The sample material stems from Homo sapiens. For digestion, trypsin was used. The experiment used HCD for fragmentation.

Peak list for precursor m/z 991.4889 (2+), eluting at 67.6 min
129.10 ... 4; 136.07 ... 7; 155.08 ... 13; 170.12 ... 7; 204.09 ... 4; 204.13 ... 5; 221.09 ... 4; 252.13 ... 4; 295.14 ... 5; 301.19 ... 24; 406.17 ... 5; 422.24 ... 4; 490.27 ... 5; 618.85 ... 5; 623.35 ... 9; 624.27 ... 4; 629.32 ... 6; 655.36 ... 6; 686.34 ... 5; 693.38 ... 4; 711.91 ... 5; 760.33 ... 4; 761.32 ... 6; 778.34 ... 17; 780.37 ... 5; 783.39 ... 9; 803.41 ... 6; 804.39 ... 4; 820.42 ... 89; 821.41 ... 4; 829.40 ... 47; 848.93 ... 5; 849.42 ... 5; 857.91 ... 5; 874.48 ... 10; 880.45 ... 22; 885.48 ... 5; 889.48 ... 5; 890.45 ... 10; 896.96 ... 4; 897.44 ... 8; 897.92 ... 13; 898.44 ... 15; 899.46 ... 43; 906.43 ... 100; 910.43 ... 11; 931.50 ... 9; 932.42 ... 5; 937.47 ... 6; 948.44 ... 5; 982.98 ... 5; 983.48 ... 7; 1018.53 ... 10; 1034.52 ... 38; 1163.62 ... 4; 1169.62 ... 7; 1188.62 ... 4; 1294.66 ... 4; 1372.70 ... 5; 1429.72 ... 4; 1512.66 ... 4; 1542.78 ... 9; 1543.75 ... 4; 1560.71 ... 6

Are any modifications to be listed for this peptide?
No, there is none to report.

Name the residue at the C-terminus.
Lysine, i.e. K.

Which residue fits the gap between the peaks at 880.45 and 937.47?
Taking the difference yields 57.02, in agreement with glycine (G), residue mass 57.02.

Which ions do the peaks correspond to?
204.13 -> y2, 301.19 -> y3, 629.32 -> y7, 686.34 -> y8, 783.39 -> y9, 880.45 -> y10, 937.47 -> y11, 1034.52 -> y12, 829.40 -> y19(2+), 857.91 -> y20(2+), 906.43 -> y21(2+), 422.24 -> b5, 948.44 -> b11, 129.10 -> y1-H2O, 897.92 -> y21-NH3(2+), 982.98 -> parent-NH3(2+), 155.08 -> int PG, 252.13 -> int PGP, 983.48 -> parent-NH3(2+)+i

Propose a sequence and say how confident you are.
1) GLPGPPGSNGNPGPPGPSGSPGK: 99%

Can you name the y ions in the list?
y2, y3, y7, y8, y9, y10, y11, y12, y19, y20 and y21.

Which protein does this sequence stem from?
Collagen alpha-1(III) chain (COL3A1, P02461), residues 879 to 901.

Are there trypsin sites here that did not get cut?
The peptide contains none.

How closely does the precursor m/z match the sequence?
From the calculated m/z, 991.4900, an error of -1.1 ppm follows.